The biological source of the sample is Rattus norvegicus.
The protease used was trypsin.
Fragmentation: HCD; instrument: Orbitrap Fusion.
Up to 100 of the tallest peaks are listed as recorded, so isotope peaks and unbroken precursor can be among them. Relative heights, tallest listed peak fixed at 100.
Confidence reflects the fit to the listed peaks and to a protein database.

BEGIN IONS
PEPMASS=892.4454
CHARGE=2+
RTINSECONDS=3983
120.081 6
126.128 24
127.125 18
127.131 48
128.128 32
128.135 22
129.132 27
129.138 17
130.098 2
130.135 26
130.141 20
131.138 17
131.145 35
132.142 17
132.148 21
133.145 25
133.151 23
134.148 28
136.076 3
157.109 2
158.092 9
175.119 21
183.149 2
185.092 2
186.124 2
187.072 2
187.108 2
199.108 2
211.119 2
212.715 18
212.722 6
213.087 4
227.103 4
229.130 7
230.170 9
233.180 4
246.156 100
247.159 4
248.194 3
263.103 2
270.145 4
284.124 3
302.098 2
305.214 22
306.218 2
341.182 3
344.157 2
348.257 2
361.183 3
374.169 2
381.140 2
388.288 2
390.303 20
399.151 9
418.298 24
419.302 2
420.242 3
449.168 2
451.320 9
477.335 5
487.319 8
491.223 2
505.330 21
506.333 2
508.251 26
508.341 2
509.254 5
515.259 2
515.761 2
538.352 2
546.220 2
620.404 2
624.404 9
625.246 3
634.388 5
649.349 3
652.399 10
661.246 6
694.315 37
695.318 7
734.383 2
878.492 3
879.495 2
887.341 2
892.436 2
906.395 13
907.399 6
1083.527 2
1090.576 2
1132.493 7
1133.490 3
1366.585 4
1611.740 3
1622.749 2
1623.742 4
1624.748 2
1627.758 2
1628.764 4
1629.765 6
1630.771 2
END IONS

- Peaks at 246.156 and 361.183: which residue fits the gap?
  The match is aspartate (D): gap 115.027, residue mass 115.027.

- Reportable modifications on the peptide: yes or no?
  Yes; a TMTpro tag on the N-terminus.

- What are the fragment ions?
  175.119 is y1 | 246.156 is y2 | 361.183 is y3 | 508.251 is y4 | 694.315 is y6 | 906.395 is y8 | 1132.493 is y10 | 1366.585 is y12 | 418.298 is b1 | 505.330 is b2 | 652.399 is b3 | 878.492 is b5 | 1090.576 is b7 | 157.109 is y1-18 | 158.092 is y1-17 | 229.130 is y2-17 | 344.157 is y3-17 | 491.223 is y4-17 | 487.319 is b2-18 | 634.388 is b3-18 | 390.303 is a1 | 477.335 is a2 | 624.404 is a3 | 185.092 is int PD-28 | 187.072 is int DA | 199.108 is int PE-28 | 213.087 is int PD | 227.103 is int PE | 263.103 is int DF | 284.124 is int PDA | 302.098 is int DAD | 374.169 is int FPE | 399.151 is int PDAD | 449.168 is int DADF | 546.220 is int PDADF | 625.246 is int PEPDAD | 661.246 is int PDADFD | 120.081 is Imm-F | 305.214 is whole tag | 126.128 is reporter ion | 127.125 is reporter ion | 127.131 is reporter ion | 128.128 is reporter ion | 128.135 is reporter ion | 129.132 is reporter ion | 129.138 is reporter ion | 130.135 is reporter ion | 130.141 is reporter ion | 131.138 is reporter ion | 131.145 is reporter ion | 132.142 is reporter ion | 132.148 is reporter ion | 133.145 is reporter ion | 133.151 is reporter ion | 134.148 is reporter ion | 247.159 is y2 M+1 | 306.218 is whole tag M+1 | 419.302 is b1 M+1 | 506.333 is b2 M+1 | 509.254 is y4 M+1 | 695.318 is y6 M+1 | 879.495 is b5 M+1 | 907.399 is y8 M+1 | 1133.490 is y10 M+1

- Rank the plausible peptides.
  [TMTpro]-LSFPEPDADFDAR, secure

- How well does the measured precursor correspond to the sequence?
  The m/z should be 892.4447 in theory, so the error is +0.7 ppm.

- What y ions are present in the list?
  y1, y2, y3, y4, y6, y8, y10 and y12.

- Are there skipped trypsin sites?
  None were missed.

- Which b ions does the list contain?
  b1, b2, b3, b5 and b7.